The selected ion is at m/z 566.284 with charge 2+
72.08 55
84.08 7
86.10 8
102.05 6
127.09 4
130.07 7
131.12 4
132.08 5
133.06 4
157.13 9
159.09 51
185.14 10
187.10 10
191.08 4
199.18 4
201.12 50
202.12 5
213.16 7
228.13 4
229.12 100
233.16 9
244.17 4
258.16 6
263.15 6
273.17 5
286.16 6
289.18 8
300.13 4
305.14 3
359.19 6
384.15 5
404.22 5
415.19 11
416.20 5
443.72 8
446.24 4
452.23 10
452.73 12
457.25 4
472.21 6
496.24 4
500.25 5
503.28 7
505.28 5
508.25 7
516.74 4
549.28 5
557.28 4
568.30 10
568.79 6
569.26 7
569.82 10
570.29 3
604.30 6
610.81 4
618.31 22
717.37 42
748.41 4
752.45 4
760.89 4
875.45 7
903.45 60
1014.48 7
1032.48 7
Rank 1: VEWVDVDAAK (very high)
Mods: none
Calculated monoisotopic mass: 1130.5608 Da
Matched intensity: 67%
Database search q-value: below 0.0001
Observed mass: 1130.553 Da
Order not fixed by the main ion series: A8-K10
Fragment annotation: y3+ (289.18) | y4+ (404.22) | y5+ (503.28) | y6+ (618.31) | y7+ (717.37) | y7++ (359.19) | y8+ (903.45) | y8++ (452.23) | y9+ (1032.48) | y9++ (516.74) | b2+ (229.12) | b3+ (415.19) | y8-NH3++ (443.72) | y9-H2O+ (1014.48) | y9-NH3++ (508.25) | a2+ (201.12) | prec-H2O++ (557.28) | WVDV internal (500.25) | immonium V (72.08) | immonium K-NH3 (84.08) | immonium E (102.05) | immonium W (159.09)

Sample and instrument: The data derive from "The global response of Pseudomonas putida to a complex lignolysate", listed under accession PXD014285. Derived from Pseudomonas putida KT2440. Conditions of this sample: strain: KT2440; material: cell pellet; time: 10 hours. The protease here was trypsin. The mass spectrometer was 6550 iFunnel Q-TOF LC/MS.